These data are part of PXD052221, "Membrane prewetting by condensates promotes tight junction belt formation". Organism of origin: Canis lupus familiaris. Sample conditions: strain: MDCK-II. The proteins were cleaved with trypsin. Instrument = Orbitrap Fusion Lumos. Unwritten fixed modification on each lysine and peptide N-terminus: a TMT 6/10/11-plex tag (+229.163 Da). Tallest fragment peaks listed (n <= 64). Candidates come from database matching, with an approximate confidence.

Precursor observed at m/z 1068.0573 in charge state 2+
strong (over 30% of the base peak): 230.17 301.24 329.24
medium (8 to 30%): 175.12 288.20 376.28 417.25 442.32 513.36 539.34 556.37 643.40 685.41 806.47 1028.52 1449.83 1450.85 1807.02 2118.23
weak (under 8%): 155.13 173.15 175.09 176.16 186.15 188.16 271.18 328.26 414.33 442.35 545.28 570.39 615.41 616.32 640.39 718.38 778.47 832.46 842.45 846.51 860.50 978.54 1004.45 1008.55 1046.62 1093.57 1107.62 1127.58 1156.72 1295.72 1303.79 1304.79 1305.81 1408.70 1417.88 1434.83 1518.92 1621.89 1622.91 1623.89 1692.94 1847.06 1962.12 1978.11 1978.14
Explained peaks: y1 +K (376.28); y2 +Y (539.34); y3 +T (640.39); y5 +DS (842.45); y7 +GE (1028.52); y8 +V (1127.58); b1 +V (329.24); b2 +L (442.32); b3 +N (556.37); b4 +S (643.40); b5 +Y (806.47); b6 +W[Oxidation] (1008.55); b7 +V (1107.62); b10 +GED (1408.70); a1 (301.24); a2 (414.33); a4 (615.41); a5 (778.47); cleaved tag (230.17)
Best candidate: VLNSYW[Oxidation]VGEDSTYK
Estimated probability: 90%
Mods: oxidation on W6 | Molecular formula: C92[13C]8H149N19[15N]2O30 | Calculated monoisotopic mass: 2134.0988 Da | Intensity explained: 54% | Backbone bonds with an ion: 12 of 13 | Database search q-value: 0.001 | Source protein: Large ribosomal subunit protein eL15 (RPL15, E2QXF3) | Organism: Canis lupus | Measured neutral mass: 2134.100 Da